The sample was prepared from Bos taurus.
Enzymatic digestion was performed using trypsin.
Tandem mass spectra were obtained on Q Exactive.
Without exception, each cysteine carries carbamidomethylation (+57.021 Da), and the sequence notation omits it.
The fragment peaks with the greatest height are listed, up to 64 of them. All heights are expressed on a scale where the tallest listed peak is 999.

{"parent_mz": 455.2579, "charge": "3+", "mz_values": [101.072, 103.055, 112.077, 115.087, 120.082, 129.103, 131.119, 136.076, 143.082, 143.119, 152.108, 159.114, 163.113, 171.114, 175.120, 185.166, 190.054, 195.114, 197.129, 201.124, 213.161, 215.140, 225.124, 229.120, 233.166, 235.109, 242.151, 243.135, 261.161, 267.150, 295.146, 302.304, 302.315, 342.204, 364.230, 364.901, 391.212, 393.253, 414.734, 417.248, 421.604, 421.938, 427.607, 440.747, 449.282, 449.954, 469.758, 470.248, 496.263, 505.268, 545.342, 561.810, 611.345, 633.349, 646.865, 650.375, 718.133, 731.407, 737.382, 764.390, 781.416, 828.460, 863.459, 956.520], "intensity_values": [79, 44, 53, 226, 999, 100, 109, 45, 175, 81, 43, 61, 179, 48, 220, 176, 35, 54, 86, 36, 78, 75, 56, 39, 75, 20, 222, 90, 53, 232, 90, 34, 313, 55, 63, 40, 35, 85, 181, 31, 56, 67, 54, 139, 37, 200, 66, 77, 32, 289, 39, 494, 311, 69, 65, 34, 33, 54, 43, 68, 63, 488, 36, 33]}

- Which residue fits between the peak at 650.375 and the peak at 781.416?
  Taking the difference yields 131.041, in agreement with methionine (M), residue mass 131.040.

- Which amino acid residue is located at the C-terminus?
  R, that is, arginine.

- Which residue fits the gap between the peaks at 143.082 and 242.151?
  Difference 99.069, in line with valine (V) (residue mass 99.068).

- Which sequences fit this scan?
  AAVLEVMTAFRR
Match confidence: 99%

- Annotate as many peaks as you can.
  115.087 → a2
120.082 → immonium F
143.082 → b2
143.119 → int(AV-CO)
171.114 → int(AV)
175.120 → y1
185.166 → int(VL-CO)
201.124 → int(EV-CO)
213.161 → int(VL)
215.140 → int(LE-CO)
225.124 → int(LE-H2O)
229.120 → int(EV)
242.151 → b3
243.135 → int(LE)
342.204 → int(VLE)
391.212 → y6²⁺
440.747 → y7²⁺
496.263 → y8-H2O²⁺
505.268 → y8²⁺
561.810 → y9²⁺
611.345 → y10²⁺
633.349 → y5-NH3
646.865 → y11²⁺
650.375 → y5
764.390 → y6-NH3
781.416 → y6
863.459 → y7-NH3

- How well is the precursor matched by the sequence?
  Calculated m/z: 455.2553; error: +5.6 ppm.

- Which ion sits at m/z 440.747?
  That's y7²⁺ at m/z 440.747, in other words the last 7 residues (VMTAFRR), charge 2+.